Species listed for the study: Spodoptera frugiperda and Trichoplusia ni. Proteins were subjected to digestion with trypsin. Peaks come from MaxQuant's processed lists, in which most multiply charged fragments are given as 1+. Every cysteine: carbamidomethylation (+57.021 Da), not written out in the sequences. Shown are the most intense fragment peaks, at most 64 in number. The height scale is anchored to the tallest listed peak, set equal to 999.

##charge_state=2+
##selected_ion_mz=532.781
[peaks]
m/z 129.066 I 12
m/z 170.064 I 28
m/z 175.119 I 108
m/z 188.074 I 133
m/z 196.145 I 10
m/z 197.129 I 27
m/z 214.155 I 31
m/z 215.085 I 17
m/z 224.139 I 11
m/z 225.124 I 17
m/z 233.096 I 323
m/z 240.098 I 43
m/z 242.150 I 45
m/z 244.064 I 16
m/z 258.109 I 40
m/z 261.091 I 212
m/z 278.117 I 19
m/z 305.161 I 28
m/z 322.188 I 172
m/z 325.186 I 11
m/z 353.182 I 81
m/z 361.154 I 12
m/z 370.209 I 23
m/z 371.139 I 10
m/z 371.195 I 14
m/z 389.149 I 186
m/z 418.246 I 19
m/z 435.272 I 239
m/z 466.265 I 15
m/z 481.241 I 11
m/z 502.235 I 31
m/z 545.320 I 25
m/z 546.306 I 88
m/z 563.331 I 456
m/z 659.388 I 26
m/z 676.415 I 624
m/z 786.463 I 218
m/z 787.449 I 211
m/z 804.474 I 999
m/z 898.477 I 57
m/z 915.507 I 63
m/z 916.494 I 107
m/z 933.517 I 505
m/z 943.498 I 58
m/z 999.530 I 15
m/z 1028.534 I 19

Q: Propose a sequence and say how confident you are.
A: MEQLQLFR
Est. probability: 0.99

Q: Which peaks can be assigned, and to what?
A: [(175.119, "y1+"), (214.155, "internal QL-CO"), (233.096, "a2+"), (240.098, "internal EQ-H2O"), (242.150, "internal QL"), (258.109, "internal EQ"), (261.091, "b2+"), (305.161, "y2-NH3+"), (322.188, "y2+"), (353.182, "internal EQL-H2O"), (361.154, "a3+"), (370.209, "internal QLQ"), (371.139, "b3-H2O+"), (371.195, "internal EQL"), (389.149, "b3+"), (418.246, "y3-NH3+"), (435.272, "y3+"), (502.235, "b4+"), (545.320, "y4-H2O+"), (546.306, "y4-NH3+"), (563.331, "y4+"), (659.388, "y5-NH3+"), (676.415, "y5+"), (787.449, "y6-NH3+"), (804.474, "y6+"), (915.507, "y7-H2O+"), (916.494, "y7-NH3+"), (933.517, "y7+")]

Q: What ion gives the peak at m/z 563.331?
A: It is y4+ at m/z 563.331: the last 4 residues (QLFR), charge 1+.

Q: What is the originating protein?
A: vesicle-fusing ATPase (LOC118265900, A0A2H1V392, Spodoptera frugiperda), residues 45 to 52 (other genes whose proteins hold it: 1).